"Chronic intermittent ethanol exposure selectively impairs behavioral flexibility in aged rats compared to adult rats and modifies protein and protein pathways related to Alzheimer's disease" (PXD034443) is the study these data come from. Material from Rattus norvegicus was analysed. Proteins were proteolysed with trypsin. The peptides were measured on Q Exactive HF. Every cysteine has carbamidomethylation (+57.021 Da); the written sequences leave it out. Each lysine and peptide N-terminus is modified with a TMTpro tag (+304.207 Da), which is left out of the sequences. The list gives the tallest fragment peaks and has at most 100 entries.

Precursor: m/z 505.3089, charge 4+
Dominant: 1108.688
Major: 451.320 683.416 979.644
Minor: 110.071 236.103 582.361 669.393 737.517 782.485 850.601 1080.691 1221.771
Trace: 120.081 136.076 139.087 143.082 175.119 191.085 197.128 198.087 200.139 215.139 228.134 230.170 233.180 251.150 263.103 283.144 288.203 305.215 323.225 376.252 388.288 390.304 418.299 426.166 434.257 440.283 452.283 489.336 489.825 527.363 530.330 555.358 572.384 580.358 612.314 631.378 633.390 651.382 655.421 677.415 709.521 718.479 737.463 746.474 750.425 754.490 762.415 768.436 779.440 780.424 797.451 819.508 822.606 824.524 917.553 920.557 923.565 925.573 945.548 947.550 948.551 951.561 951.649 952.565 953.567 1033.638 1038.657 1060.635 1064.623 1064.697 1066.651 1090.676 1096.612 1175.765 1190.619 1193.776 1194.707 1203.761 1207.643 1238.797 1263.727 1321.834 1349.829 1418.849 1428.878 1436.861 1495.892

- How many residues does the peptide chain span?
  Residues: 9.

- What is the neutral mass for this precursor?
  Using (m/z − 1.00728) × 4, the mass is 2017.206 Da.

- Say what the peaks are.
  305.215 [tag ion] | 451.320 [y1] | 582.361 [y2] | 651.382 [y3-H2O] | 669.393 [y3] | 709.521 [a1] | 737.517 [b1] | 779.440 [y4-H2O] | 780.424 [y4-NH3] | 797.451 [y4] | 822.606 [a2] | 850.601 [b2] | 951.649 [a3] | 979.644 [b3] | 1080.691 [a4] | 1090.676 [b4-H2O] | 1108.688 [b4] | 1193.776 [a5] | 1203.761 [b5-H2O] | 1221.771 [b5] | 1321.834 [a6] | 1349.829 [b6] | 1418.849 [b7-H2O] | 1436.861 [b7]

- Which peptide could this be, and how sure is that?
  KLEELQSMK (confidence 99%)

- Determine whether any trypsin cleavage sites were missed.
  1 left uncut: after K1.

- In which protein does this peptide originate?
  Protein piccolo (Pclo, Q9JKS6), residues 3201 to 3209.

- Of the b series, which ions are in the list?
  b1, b2, b3, b4, b5, b6 and b7.

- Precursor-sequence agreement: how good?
  Against the calculated m/z of 505.3089, the error is +0.1 ppm.